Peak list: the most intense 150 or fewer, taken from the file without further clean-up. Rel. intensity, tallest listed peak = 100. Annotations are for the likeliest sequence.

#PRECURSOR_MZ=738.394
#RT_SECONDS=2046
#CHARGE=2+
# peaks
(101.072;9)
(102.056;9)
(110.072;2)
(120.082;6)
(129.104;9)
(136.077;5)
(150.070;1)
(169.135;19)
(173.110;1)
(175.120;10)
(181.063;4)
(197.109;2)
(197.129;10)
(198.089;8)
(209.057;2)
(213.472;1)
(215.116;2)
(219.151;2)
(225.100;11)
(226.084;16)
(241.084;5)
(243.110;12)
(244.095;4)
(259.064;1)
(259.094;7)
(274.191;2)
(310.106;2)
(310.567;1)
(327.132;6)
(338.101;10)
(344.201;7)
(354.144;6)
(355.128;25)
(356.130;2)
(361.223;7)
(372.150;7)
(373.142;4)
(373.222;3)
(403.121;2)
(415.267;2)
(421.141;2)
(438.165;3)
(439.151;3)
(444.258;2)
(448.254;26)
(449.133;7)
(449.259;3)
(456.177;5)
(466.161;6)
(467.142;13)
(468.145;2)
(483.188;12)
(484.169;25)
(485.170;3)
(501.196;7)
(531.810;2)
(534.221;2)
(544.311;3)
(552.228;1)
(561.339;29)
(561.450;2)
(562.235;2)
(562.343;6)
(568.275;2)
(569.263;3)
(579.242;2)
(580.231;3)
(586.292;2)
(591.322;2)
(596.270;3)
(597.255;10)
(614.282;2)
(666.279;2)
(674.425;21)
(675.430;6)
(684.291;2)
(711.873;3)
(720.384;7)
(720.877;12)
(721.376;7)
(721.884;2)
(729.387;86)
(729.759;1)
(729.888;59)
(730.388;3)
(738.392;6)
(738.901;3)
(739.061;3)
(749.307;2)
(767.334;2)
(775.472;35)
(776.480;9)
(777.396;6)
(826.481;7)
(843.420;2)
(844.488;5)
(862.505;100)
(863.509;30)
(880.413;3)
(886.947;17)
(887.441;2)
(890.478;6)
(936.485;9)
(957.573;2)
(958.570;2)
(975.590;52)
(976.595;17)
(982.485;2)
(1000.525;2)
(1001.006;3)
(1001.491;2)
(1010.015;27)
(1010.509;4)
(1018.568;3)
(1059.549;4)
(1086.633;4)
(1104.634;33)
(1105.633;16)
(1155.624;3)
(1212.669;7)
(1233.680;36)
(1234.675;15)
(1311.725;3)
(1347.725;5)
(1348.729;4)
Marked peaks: 175.120 y1+ +R, 274.191 y2+ +V, 361.223 y3+ +S, 448.254 y4+ +S, 561.339 y5+ +L, 674.425 y6+ +L, 775.472 y7+ +T, 862.505 y8+ +S, 975.590 y9+ +L, 1104.634 y10+ +E, 1233.680 y11+ +E, 1347.725 y12+ +N, 243.110 b2+ +QN, 372.150 b3+ +E, 501.196 b4+ +E, 614.282 b5+ +L, 544.311 y5-NH3+, 844.488 y8-H2O+, 957.573 y9-H2O+, 225.100 b2-H2O+, 226.084 b2-NH3+, 354.144 b3-H2O+, 355.128 b3-NH3+, 483.188 b4-H2O+, 484.169 b4-NH3+, 596.270 b5-H2O+, 597.255 b5-NH3+, 684.291 b6-NH3+, 101.072 a1+, 215.116 a2+, 586.292 a5+, 729.387 precursor-H2O++, 738.392 precursor++, 241.084 int EE-H2O, 244.095 int NE, 259.094 int EE, 102.056 immonium E, 356.130 b3-NH3+ iso1, 449.259 y4+ iso1, 485.170 b4-NH3+ iso1, 562.343 y5+ iso1, 675.430 y6+ iso1, 729.888 precursor-H2O++ iso1, 730.388 precursor-H2O++ iso2, 776.480 y7+ iso1, 863.509 y8+ iso1, 958.570 y9-H2O+ iso1, 976.595 y9+ iso1, 1105.633 y10+ iso1, 1234.675 y11+ iso1, 1348.729 y12+ iso1
Candidates, best first:
  QNEELSTLLSSVR (prob. 99%)
Mods: none
Monoisotopic mass: 1474.7627 Da
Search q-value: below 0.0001
From protein: Heat resistance protein YfdX1 (C3Y92_06055, A0A4P6HIE6)

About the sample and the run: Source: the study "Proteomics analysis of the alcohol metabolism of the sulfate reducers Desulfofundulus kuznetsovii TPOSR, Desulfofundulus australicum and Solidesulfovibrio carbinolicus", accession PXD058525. The protease used was trypsin. The spectra come from Orbitrap Exploris 480, and fragmentation was by HCD.